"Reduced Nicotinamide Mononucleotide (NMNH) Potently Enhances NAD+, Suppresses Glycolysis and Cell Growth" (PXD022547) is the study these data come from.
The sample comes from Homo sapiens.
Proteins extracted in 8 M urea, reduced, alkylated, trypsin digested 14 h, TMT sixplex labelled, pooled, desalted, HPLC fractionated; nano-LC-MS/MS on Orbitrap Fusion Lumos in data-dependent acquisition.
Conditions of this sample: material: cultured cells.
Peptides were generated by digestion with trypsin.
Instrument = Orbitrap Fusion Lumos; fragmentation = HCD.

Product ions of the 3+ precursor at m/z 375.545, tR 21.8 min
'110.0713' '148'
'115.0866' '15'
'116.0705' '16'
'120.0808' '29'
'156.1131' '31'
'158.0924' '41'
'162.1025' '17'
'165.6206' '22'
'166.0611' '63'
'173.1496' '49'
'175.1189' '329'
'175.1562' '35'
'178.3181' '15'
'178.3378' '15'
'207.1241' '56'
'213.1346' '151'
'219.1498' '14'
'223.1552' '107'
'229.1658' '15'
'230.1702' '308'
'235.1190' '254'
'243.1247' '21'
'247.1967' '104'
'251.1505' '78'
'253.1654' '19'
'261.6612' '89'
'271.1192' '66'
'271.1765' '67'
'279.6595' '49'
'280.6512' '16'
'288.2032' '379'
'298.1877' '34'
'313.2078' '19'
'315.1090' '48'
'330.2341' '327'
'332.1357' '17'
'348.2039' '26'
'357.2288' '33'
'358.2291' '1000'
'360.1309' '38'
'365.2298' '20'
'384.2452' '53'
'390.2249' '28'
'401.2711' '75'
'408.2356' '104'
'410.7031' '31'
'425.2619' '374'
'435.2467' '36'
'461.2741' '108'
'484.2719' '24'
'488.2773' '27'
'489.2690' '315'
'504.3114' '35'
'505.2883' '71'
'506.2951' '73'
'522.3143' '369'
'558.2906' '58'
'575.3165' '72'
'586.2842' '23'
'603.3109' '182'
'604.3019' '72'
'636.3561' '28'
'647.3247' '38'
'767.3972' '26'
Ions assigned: y1 +R at 175.1189, y2 +I at 288.2032, y3 +H at 425.2619, y3^2+ at 213.1346, y4 +P at 522.3143, y4^2+ at 261.6612, y5 +N at 636.3561, y6 +M at 767.3972, b1 +[+229.1629]-Q at 358.2291, b2 +M at 489.2690, b3 +N at 603.3109, y1-17 at 158.0924, y2-17 at 271.1765, y3-17 at 408.2356, y4-17 at 505.2883, b3-17 at 586.2842, b5-17^2+ at 410.7031, a1 at 330.2341, a2 at 461.2741, a3 at 575.3165, internal-PH-28 at 207.1241, internal-HI-28 at 223.1552, internal-PH at 235.1190, internal-HI at 251.1505, internal-PHI at 348.2039, imm H at 110.0713, intact tag at 230.1702
Proposed peptides:
1. [+229.1629]-QMNPHIR [0.99]
Modified residues: a TMT 6/10/11-plex tag on the N-terminus; Elemental formula: C45[13C]4H82N15[15N]O12S; Calculated mass: 1123.6123 Da; Explained intensity: 79%; Backbone bonds with an ion: 6 of 6; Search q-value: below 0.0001; Protein: Ubiquitin-like modifier-activating enzyme 1 (UBA1, P22314); Measured neutral mass: 1123.613 Da; Order taken from the database: none